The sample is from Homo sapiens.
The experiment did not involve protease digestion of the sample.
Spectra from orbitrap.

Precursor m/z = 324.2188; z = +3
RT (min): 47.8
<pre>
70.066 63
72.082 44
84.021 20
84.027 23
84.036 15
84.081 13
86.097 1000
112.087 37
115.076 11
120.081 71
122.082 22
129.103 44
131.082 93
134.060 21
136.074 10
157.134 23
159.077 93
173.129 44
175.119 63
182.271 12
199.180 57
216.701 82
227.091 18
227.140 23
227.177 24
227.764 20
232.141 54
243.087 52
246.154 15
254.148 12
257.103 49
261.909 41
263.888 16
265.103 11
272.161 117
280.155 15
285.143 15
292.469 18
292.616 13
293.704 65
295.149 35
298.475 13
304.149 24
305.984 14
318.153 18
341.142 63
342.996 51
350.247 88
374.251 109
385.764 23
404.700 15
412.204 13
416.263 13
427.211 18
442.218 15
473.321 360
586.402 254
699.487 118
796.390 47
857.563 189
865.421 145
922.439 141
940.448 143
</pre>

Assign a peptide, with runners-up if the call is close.
LSALIVKAR (confident, 99%)

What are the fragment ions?
L/I immonium at 86.097, y(4) at 473.321, y(5) at 586.402, y(8) at 857.563, y(6) at 699.487, b(3) at 272.161, y(3) at 374.251, internal SA-28 at 131.082, internal SA at 159.077, y(6)^2 at 350.247, y(5)^2 at 293.704, y(1) at 175.119, internal LI-28 at 199.180, V immonium at 72.082, a(2) at 173.129, R-17 immonium at 112.087, internal LI at 227.177, y(7)^2 at 385.764, y(2) at 246.154, K-17 immonium at 84.081, b(3)-18 at 254.148

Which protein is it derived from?
Mitoguardin 1 (MIGA1, Q8NAN2), residues 416 to 424.

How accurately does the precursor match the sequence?
Compared with the calculated m/z (324.2184), the error amounts to +1.1 ppm.

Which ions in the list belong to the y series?
y1, y2, y3, y4, y5, y6, y7 and y8.

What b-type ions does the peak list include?
b3.